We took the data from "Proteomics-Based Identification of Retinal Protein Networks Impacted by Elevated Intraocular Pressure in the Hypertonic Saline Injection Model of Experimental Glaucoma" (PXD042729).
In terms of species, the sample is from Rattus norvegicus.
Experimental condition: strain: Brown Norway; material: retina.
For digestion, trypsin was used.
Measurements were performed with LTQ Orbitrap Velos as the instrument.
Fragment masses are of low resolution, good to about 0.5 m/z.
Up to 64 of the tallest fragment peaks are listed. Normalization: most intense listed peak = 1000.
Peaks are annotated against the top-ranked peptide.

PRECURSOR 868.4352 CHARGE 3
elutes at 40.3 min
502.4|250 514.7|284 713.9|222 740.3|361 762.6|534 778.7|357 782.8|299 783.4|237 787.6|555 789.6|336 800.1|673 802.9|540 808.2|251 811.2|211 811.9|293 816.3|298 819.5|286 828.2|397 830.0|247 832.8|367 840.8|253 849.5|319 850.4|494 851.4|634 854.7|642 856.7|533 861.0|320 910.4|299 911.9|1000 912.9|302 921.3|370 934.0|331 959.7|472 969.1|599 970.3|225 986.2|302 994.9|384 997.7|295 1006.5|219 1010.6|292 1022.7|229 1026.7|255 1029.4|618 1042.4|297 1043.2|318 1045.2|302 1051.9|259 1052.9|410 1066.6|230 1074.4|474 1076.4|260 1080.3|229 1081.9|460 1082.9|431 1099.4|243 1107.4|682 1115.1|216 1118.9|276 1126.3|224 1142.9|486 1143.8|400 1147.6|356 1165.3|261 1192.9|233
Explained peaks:
m/z 787.6: y_6
m/z 986.2: y_18^2
m/z 811.9: y_22^3
m/z 819.5: b_8
m/z 778.7: b_16^2 or y_14^2
m/z 1029.4: y_19^2 or b_10-18
What it could be:
* LGFDISEGEVTAPAPATC[Carbamidomethyl]Q[Deamidated]ILKER [0.35]
Neutral mass: 2602.284 Da